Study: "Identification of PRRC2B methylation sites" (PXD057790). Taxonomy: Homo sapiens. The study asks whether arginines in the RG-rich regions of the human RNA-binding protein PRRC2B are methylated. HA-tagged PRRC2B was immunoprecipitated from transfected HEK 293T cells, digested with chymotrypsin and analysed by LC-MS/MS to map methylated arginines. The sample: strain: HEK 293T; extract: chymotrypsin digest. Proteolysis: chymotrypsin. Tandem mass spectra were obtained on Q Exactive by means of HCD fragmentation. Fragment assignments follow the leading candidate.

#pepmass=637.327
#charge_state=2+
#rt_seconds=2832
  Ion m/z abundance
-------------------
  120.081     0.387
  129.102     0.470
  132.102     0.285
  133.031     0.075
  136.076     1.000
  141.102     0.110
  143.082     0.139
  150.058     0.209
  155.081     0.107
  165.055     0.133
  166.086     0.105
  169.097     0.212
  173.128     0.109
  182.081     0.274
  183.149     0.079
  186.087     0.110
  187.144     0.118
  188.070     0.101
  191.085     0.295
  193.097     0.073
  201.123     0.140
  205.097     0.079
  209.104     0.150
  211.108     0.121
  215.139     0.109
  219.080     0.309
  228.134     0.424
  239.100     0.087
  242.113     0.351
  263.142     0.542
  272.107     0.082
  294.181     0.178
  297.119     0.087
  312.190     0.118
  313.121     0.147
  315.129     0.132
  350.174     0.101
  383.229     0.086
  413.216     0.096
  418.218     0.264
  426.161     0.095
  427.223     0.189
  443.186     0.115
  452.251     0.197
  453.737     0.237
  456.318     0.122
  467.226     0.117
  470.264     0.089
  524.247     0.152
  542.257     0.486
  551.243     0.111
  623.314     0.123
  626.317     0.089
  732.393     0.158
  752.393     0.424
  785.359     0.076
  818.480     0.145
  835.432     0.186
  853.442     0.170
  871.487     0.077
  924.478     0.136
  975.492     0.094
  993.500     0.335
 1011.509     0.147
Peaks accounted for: y1 +L 132.102 | y2 +M 263.142 | y3 +S 350.174 | y7 732.393 | b2 +VQ 228.134 | b4 +GQ 413.216 | b5 +E 542.257 | b7 +PL 752.393 | b8 +T 853.442 | b9 +A 924.478 | b10 +S 1011.509 | b2-NH3 211.108 | b5-H2O 524.247 | b8-H2O 835.432 | b10-H2O 993.500 | internal-PLT-H2O 294.181 | internal-GQE-H2O 297.119 | internal-PLT 312.190 | internal-GQE 315.129 | internal-PLTA 383.229 | internal-QGQE 443.186 | internal-PLTAS 470.264
Proposed sequence: VQGQEPLTASML (near certain, 99%)
Molecular formula: C54H92N14O19S | Share of listed intensity explained: 38% | Cleavages seen: 8 of 11 | Neutral mass: 1272.639 Da | Termini: one end was not made by the enzyme | Stretches of unproven order: V1-Q2, G3-Q4, P6-L7